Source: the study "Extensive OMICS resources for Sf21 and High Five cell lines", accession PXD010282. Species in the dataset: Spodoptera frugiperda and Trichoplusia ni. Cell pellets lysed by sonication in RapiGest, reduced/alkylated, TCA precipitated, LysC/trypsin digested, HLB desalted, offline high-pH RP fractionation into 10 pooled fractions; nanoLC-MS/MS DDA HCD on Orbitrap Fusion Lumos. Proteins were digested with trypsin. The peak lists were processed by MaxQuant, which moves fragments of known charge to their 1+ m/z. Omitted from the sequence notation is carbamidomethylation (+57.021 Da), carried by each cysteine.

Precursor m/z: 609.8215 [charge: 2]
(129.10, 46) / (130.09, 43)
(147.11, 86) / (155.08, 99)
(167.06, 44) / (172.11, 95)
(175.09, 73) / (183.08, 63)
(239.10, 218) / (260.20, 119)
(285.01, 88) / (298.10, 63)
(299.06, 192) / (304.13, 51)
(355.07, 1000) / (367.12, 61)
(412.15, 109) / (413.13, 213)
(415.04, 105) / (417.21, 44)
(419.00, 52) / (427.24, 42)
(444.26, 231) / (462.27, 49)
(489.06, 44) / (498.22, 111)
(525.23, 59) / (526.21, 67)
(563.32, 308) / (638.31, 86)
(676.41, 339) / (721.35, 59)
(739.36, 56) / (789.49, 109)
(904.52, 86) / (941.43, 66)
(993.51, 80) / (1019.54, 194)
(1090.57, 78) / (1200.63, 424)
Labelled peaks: 147.11 is y1 +K | 260.20 is y2 +L | 462.27 is y3 +W(ox) | 563.32 is y4 +T | 676.41 is y5 +I | 789.49 is y6 +I | 904.52 is y7 +D | 1019.54 is y8 +D | 1090.57 is y9 +A | 129.10 is y1-H2O | 130.09 is y1-NH3 | 444.26 is y3-H2O | 183.08 is b2-NH3 | 298.10 is b3-NH3 | 412.15 is b4-H2O | 413.13 is b4-NH3 | 525.23 is b5-H2O | 526.21 is b5-NH3 | 638.31 is b6-H2O | 739.36 is b7-H2O | 941.43 is b8-H2O | 172.11 is a2 | 304.13 is internal TW(ox) | 417.21 is internal ITW(ox)
Top hit: QADDIITW(ox)LK, probability 0.90
Calculated mass: 1217.6292 Da
Mass error: -0.6 ppm
Matched intensity: 50%
Measured neutral mass: 1217.628 Da